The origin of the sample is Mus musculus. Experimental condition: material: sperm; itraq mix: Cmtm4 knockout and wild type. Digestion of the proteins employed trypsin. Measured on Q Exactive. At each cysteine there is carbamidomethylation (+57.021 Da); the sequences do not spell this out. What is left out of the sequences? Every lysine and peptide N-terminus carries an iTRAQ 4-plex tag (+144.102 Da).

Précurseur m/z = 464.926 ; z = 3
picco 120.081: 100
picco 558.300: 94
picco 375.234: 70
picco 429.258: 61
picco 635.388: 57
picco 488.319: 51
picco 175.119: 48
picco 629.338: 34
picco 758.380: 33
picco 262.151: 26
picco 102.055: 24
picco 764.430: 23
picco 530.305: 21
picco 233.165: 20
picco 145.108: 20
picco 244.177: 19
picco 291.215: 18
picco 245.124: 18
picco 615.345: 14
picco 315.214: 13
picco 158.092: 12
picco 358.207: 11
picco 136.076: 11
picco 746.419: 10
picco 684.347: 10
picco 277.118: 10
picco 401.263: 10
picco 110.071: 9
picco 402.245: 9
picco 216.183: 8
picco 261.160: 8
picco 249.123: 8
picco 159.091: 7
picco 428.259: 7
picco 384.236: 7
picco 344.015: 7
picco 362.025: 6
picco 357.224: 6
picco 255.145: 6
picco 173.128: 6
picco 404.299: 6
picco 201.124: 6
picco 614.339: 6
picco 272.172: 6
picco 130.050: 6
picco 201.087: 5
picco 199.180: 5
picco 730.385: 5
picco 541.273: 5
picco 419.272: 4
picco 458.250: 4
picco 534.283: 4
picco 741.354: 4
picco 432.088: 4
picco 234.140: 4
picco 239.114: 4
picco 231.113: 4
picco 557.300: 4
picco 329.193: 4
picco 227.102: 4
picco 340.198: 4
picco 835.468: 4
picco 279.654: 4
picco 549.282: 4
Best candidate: VANEAEFILSR (prob. 99%)
Elemental formula: C59[13C]3H101N16[15N]O19 | Intensity explained: 82% | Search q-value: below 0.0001 | Protein: Lipopolysaccharide-responsive and beige-like anchor protein (Lrba, Q9ESE1) | Residues: 1899-1909 | Precursor neutral mass: 1391.756 Da | Residues whose order the peaks leave open: none
Fragment assignments:
120.081	imm. F
558.300	b4
375.234	y3
429.258	b3
635.388	y5
488.319	y4
175.119	y1
629.338	b5
758.380	b6
262.151	y2
102.055	imm. E
764.430	y6
530.305	a4
233.165	int. FI-CO
145.108	cleaved tag
244.177	b1
245.124	y2-NH3
315.214	b2
158.092	y1-NH3
358.207	y3-NH3
746.419	y6-H2O
277.118	int. EF
401.263	a3
216.183	a1
261.160	int. FI
249.123	int. EF-CO
357.224	y3-H2O
173.128	int. LS-CO
201.124	int. LS
201.087	int. EA
730.385	a6
541.273	b4-NH3
741.354	b6-NH3
835.468	y7